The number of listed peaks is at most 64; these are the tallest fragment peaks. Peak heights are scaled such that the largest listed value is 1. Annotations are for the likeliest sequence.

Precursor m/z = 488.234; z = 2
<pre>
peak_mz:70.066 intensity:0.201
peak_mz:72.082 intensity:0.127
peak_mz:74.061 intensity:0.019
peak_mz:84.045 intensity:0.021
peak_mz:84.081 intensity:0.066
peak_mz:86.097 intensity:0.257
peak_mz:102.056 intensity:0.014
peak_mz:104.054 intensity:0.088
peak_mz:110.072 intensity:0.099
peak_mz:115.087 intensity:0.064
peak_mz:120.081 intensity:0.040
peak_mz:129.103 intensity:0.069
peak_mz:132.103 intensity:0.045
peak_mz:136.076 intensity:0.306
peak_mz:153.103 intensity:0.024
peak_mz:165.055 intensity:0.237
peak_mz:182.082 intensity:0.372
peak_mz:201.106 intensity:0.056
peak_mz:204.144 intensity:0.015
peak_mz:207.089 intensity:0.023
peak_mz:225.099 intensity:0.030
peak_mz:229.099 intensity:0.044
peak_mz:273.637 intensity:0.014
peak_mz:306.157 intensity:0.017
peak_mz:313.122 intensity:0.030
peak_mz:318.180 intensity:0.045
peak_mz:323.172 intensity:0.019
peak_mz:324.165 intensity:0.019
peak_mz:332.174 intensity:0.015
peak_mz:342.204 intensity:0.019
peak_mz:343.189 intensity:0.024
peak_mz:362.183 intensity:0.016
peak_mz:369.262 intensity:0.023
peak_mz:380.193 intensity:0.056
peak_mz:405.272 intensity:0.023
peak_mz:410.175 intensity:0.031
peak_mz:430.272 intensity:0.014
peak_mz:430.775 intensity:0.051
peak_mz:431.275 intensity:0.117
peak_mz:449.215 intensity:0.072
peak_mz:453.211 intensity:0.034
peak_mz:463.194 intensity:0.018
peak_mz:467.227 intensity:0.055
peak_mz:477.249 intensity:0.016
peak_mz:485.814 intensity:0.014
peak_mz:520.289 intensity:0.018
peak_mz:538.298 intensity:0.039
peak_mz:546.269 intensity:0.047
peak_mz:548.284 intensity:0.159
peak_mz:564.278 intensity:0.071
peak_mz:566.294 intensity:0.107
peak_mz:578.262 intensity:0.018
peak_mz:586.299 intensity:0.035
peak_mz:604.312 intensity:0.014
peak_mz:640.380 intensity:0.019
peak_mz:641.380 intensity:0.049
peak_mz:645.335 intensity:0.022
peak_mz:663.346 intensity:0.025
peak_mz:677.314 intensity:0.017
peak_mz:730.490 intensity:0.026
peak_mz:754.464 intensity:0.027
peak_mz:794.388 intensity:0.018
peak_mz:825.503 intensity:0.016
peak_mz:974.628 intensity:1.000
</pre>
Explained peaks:
70.07 immonium P
72.08 immonium V
84.05 immonium E-H2O
86.10 immonium L/I
102.06 immonium E
104.05 immonium M
110.07 immonium H
136.08 immonium Y
182.08 y1
201.11 int PM-CO
207.09 int HS-H2O
225.10 int HS
229.10 int PM
306.16 int HSV-H2O
313.12 y2
323.17 b6-H2O++
324.17 int HSV
332.17 b6++
362.18 b3-H2O
380.19 b3
410.18 y3
449.22 b4-H2O
453.21 int EHSV
467.23 b4
538.30 a5
548.28 b5-H2O
566.29 b5
578.26 y5-H2O
645.34 b6-H2O
663.35 b6
794.39 b7
Plausible peptides: {"LEHSVPMY": "99%"}
Modified residues: none; Theoretical neutral mass: 974.4532 Da; Share of listed intensity explained: 51%; Bonds covered: 5 of 7; Protein match: Intermembrane lipid transfer protein VPS13B (VPS13B, Q7Z7G8); Protein positions: 700-707; Organism: Homo sapiens; Neutral mass: 974.453 Da; Stretches of unproven order: L1-H3

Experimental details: Taxon: Homo sapiens. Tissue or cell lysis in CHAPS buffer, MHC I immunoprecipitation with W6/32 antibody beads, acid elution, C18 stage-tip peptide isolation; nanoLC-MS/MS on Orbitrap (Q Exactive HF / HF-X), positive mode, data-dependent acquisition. Peptides analyzed as is, no protease digest.